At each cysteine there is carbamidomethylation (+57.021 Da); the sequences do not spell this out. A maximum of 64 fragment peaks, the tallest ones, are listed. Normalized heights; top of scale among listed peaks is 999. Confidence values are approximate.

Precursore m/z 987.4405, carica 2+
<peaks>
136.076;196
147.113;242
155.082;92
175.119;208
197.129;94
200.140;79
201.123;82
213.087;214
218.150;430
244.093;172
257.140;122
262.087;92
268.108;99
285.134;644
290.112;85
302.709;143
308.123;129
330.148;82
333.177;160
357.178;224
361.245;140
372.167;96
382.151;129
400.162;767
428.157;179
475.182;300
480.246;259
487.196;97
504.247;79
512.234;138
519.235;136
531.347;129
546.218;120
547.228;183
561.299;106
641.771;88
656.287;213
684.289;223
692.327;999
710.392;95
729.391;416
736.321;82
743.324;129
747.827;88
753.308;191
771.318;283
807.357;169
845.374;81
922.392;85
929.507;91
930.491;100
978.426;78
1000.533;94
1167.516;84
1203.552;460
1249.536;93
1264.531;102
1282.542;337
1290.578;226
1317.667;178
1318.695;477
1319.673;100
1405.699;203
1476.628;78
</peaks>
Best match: FHDFHSPALDDPDFDAK (confidence 99%)
Modifications: none
Chemical formula: C90H120N22O29
Precursor mass error: +3.7 ppm
Explained intensity: 64%
Cleavages seen: 12 of 16
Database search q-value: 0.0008
Residues whose order the peaks leave open: F1-H2, P7-L9, P12-D13
Marked peaks: 692.327 -> y6, 400.162 -> b3, 285.134 -> b2, 1203.552 -> y11, 218.150 -> y2, 1282.542 -> b11, 475.182 -> int(DPDF), 771.318 -> b6, 480.246 -> y4, 147.113 -> y1, 1290.578 -> y12, 684.289 -> b5, 213.087 -> int(DP), 753.308 -> b6-H2O, 547.228 -> b4, 807.357 -> y7, 333.177 -> y3, 512.234 -> int(PALDD), 519.235 -> a4, 382.151 -> b3-H2O, 743.324 -> a6, 257.140 -> a2, 546.218 -> int(PDFDA), 1264.531 -> b11-H2O, 487.196 -> int(DFHS), 372.167 -> a3, 641.771 -> b11²⁺, 747.827 -> b13²⁺, 922.392 -> y8, 1167.516 -> b10, 201.123 -> y2-NH3, 845.374 -> y15²⁺, 200.140 -> y2-H2O, 978.426 -> precursor-H2O²⁺, 1476.628 -> b13-H2O

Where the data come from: The study's record names Caenorhabditis elegans and Homo sapiens. The proteins were cleaved with trypsin. Instrument: Q Exactive HF; fragmentation: HCD.